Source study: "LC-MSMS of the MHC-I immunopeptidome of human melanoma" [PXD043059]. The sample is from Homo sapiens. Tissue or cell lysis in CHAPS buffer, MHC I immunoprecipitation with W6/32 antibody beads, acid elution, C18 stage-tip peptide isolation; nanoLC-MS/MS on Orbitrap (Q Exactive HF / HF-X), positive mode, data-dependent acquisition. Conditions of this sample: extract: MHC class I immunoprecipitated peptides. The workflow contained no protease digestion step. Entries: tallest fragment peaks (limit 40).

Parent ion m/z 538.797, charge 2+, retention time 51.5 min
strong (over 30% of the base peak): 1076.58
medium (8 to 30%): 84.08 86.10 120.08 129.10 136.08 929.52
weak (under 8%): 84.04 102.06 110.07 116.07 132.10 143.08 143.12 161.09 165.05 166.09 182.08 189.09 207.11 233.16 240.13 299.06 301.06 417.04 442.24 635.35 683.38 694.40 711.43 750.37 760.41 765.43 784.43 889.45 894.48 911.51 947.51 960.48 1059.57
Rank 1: VARDLRAEF
Confidence: firm, 99%
Mods: none
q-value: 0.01
Protein: ADP-ribosylation factor-like protein 6-interacting protein 6 (ARL6IP6, Q8N6S5)
Precursor neutral mass: 1075.579 Da
Residues whose order the peaks leave open: V1-R3, L5-R6, A7-E8
Matched peaks: 166.09 (y1 +F) | 635.35 (y5) | 750.37 (y6 +D) | 442.24 (b4) | 711.43 (b6 +LR) | 911.51 (b8 +AE) | 889.45 (y7-17) | 960.48 (y8-17) | 694.40 (b6-17) | 765.43 (b7-17) | 894.48 (b8-17) | 143.12 (a2) | 1076.58 (p) | 84.04 (immonium E-18) | 86.10 (immonium L/I) | 102.06 (immonium E) | 120.08 (immonium F)